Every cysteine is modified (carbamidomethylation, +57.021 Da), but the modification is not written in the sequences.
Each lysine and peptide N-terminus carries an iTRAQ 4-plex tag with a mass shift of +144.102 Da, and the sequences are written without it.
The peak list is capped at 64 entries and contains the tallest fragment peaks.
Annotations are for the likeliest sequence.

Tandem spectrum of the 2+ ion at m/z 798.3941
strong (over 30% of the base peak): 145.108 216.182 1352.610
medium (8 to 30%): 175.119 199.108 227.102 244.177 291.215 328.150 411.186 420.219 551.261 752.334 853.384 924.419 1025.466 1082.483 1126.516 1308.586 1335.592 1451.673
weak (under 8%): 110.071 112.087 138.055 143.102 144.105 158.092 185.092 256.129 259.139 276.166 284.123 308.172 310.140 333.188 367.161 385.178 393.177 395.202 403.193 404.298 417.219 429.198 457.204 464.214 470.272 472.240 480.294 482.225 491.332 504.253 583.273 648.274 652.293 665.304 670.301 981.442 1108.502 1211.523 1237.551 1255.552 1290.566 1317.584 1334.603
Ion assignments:
y1 +R 175.12
y2 +T 276.17
y3 +G 333.19
y4 +S 420.22
y5 +M 551.26
y6 +N 665.30
y7 +S 752.33
y8 +T 853.38
y9 +A 924.42
y10 +T 1025.47
y11 +T 1126.52
y12 +E 1255.55
y13 +P 1352.61
b1 +V 244.18
b3 +PE 470.27
y1-NH3 158.09
y2-NH3 259.14
y4-NH3 403.19
y6-NH3 648.27
y11-H2O 1108.50
y12-H2O 1237.55
y13-H2O 1334.60
y13-NH3 1335.59
a1 216.18
int. PE-CO 199.11
int. PE 227.10
int. PET-H2O 310.14
int. PET 328.15
int. PETT 429.20
immonium R-NH3 112.09
cleaved tag 145.11
Proposed sequence: VPETTATSNMSGTR [high, 99%]
Modified residues: only the fixed ones
Formula: C61[13C]3H110N19[15N]O25S
Monoisotopic mass: 1594.7743 Da
Explained intensity: 74%
Protein match: Testis-expressed protein 101 (Tex101, Q9JMI7)
Position in protein: 126-139
Residues the ladder does not order: none

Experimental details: Sample source (organism): Mus musculus. Recorded for this sample: material: sperm; itraq mix: Cmtm4 knockout and wild type. Protease for the digest: trypsin. MS/MS acquired on Q Exactive.